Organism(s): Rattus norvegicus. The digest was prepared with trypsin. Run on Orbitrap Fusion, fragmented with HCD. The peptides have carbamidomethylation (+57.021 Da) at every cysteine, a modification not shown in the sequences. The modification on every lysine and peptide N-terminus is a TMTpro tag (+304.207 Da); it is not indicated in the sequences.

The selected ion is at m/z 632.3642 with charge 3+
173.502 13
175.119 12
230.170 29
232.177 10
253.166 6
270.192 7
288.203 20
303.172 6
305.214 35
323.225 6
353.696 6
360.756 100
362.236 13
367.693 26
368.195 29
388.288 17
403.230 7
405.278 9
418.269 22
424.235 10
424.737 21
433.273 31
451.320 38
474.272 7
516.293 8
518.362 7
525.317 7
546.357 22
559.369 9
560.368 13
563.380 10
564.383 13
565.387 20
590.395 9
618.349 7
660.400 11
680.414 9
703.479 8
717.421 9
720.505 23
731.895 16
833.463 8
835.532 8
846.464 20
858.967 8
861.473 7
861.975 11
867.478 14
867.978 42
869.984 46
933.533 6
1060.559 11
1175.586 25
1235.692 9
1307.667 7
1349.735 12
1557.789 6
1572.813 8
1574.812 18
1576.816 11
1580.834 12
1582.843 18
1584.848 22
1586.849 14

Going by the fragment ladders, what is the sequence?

The 3+ precursor ion, m/z 632.3642, has neutral mass 1894.071 Da.

y series, read from the C-terminus, starting from water plus a proton (19.018):
y1 451.320: +432.302 = K(+304.21)
y3 720.505: +269.185 = tentatively L/I + R, order unknown
y4 835.532: +115.027 = D
y? 1235.692: +400.160 = an unassigned stretch
y? 1349.735: +114.043 = N
Whole peptide (MH+) minus the last y ion: 545.34 = tentatively L/I + Q, after taking off the terminal +304.21, order unknown

Starting from a proton (1.007), the b series reads from the N-terminus:
b1 362.236: +361.229 = G with the terminal +304.21
b2 433.273: +71.037 = A
b3 546.357: +113.084 = L/I
b4 660.400: +114.043 = N
b5 717.421: +57.021 = G
b6 846.464: +129.043 = E
b8 1060.559: +214.095 = tentatively D + V, order unknown
b9 1175.586: +115.027 = D
Spacing between the final b ion and MH+ minus water: 701.48 = an unassigned stretch

Sequence with mass gaps: GALNGE<gap 214.095>D<gap 269.185>K. Any L could be I.

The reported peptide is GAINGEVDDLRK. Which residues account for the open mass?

VD weighs 214.095, for the gap of 214.095.
LR weighs 269.185, for the gap of 269.185.
Its calculated mass is 1894.077 Da, and the precursor gives 1894.071.

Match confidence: 99%
Annotation: intact tag at 305.214 | y3++ at 360.756 | b1 at 362.236 | a2 at 405.278 | y4++ at 418.269 | b2 at 433.273 | y1 at 451.320 | a3 at 518.362 | y6++ at 525.317 | b3 at 546.357 | y2-NH3 at 590.395 | y8++ at 618.349 | b4 at 660.400 | y3-NH3 at 703.479 | b5 at 717.421 | y3 at 720.505 | y4 at 835.532 | b6 at 846.464 | y5-NH3 at 933.533 | b8 at 1060.559 | b9 at 1175.586 | y8 at 1235.692 | y9 at 1349.735